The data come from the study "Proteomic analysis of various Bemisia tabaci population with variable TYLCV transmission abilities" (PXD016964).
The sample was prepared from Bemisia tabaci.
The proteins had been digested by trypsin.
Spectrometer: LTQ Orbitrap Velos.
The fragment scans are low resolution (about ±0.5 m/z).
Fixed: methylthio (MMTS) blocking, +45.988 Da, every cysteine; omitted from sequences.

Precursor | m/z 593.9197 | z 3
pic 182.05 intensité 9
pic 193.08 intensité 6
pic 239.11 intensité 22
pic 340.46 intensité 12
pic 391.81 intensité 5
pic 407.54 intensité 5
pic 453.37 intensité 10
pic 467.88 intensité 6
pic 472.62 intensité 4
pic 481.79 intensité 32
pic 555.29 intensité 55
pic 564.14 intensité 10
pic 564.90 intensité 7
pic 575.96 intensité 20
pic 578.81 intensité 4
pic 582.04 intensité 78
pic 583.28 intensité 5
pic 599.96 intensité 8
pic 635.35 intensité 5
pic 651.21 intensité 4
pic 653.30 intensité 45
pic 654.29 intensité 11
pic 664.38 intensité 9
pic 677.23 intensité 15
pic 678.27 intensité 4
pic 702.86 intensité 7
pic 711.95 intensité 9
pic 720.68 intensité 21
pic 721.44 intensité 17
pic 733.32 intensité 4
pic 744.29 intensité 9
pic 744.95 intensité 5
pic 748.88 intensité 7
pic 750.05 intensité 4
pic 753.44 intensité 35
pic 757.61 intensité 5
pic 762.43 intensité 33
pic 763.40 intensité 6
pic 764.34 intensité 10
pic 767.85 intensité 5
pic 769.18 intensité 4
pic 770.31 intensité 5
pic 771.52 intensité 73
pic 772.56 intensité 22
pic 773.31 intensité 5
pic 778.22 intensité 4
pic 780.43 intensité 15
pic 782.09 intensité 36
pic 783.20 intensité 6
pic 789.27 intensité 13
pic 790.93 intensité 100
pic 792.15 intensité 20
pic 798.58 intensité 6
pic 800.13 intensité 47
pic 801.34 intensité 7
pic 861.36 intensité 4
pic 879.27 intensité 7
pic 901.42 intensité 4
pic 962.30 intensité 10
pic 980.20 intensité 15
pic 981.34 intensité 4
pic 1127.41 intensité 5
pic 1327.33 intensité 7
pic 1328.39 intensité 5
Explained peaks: y1 +Y at 182.05; y2 +G at 239.11; y4 +LT at 453.37; y5 +E at 582.04; y6 +A at 653.30; y8 +TF at 901.42; b6 at 677.23; b8 +DS at 879.27; b9 +T at 980.20; b10 +F at 1127.41; b12 +AE at 1327.33; b12++ at 664.38; b13++ +L at 720.68; b14++ +T at 771.52; y6-H2O at 635.35; b8-H2O at 861.36; b9-H2O at 962.30; b9-H2O++ at 481.79; b10-H2O++ at 555.29; b13-H2O++ at 711.95; b14-H2O++ at 762.43; b15-H2O++ at 790.93; a7 at 764.34; b5 or b10++ at 564.14; b15++ or y7 at 800.13; y6 13C at 654.29; b6 13C at 678.27; b9 13C at 981.34; b12 13C at 1328.39
Rank 1: AICDDLDSTFAELTGY, confident, 99%
Modifications: only the fixed ones
Chemical formula: C76H114N16O29S2
Monoisotopic mass: 1778.7379 Da
Mass error: -0.4 ppm
Share of listed intensity explained: 67%
Bonds covered: 9 of 15
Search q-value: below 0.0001
Taxon: Bemisia tabaci